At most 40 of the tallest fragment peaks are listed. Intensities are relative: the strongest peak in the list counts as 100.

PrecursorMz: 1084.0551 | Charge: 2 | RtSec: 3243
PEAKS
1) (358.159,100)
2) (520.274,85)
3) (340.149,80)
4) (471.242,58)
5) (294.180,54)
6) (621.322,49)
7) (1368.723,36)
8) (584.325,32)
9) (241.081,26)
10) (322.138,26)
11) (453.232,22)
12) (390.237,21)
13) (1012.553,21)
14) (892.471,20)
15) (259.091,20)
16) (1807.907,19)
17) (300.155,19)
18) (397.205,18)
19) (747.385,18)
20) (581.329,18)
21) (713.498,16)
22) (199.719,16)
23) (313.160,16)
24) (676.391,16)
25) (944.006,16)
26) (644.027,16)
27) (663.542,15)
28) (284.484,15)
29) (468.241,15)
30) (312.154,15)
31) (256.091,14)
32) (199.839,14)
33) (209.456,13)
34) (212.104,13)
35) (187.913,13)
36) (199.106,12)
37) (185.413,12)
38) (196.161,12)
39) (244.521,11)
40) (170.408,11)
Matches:
1. (ac)-ESVLLYLSDNVASITPEFK (0.90)
Precursor error: -6.4 ppm
Backbone bonds with an ion: 9 of 18
Protein match: beta-glucosidase (Fjoh_1564, A5FJM2)
Species: Flavobacterium johnsoniae
Residues the ladder does not order: E1-S2, L7-V11, A12-I14, P16-E17, F18-K19
Assignments: 199.106 = int(TP) | 241.081 = b2-H2O | 259.091 = b2 | 294.180 = y2 | 340.149 = b3-H2O | 358.159 = b3 | 390.237 = int(LLY) | 453.232 = b4-H2O | 471.242 = b4 | 520.274 = y4 | 584.325 = b5 | 621.322 = y5 | 747.385 = b6 | 892.471 = y8

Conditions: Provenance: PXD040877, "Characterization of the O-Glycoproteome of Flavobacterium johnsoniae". The sample derives from Flavobacterium johnsoniae UW101. Recorded for this sample: strain: UW101; material: soluble fraction; extract: SDS-PAGE gel bands, trypsin digest. The proteins had been digested by trypsin. Note that the instrument was Orbitrap Fusion Lumos.